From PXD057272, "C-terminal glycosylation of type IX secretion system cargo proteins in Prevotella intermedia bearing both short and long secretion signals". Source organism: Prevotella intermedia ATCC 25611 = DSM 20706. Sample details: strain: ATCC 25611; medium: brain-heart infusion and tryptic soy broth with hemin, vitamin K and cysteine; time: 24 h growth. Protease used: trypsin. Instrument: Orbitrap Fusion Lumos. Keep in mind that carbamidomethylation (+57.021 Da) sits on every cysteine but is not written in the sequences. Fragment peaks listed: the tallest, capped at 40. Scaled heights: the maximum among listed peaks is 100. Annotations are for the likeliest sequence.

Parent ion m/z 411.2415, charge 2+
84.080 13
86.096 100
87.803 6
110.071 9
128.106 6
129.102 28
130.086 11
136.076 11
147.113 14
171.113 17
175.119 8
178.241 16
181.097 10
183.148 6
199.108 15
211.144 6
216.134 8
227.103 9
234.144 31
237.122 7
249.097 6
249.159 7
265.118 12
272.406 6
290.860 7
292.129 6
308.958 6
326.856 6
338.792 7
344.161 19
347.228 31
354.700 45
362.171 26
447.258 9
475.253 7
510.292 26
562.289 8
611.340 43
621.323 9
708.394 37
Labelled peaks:
| m/z | ion |
|---|---|
| 84.080 | imm(K-NH3) |
| 86.096 | imm(L/I) |
| 129.102 | y1-H2O |
| 130.086 | y1-NH3 |
| 136.076 | imm(Y) |
| 147.113 | y1 |
| 171.113 | int. PT-CO |
| 181.097 | int. PT-H2O |
| 183.148 | a2 |
| 199.108 | int. PT |
| 211.144 | b2 |
| 216.134 | y2-H2O |
| 234.144 | y2 |
| 237.122 | int. TY-CO |
| 265.118 | int. TY |
| 344.161 | int. PTY-H2O |
| 347.228 | y3 |
| 354.700 | y6++ |
| 362.171 | int. PTY |
| 447.258 | a4 |
| 475.253 | b4 |
| 510.292 | y4 |
| 562.289 | int. PTYLS |
| 611.340 | y5 |
| 708.394 | y6 |
Best hit: LPTYLSK (confidence 0.99)
Modifications: none
Chemical formula: C39H64N8O11
Matched intensity: 82%
Bonds covered: 6 of 6
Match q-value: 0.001
Measured neutral mass: 820.468 Da
Order not fixed by the main ion series: none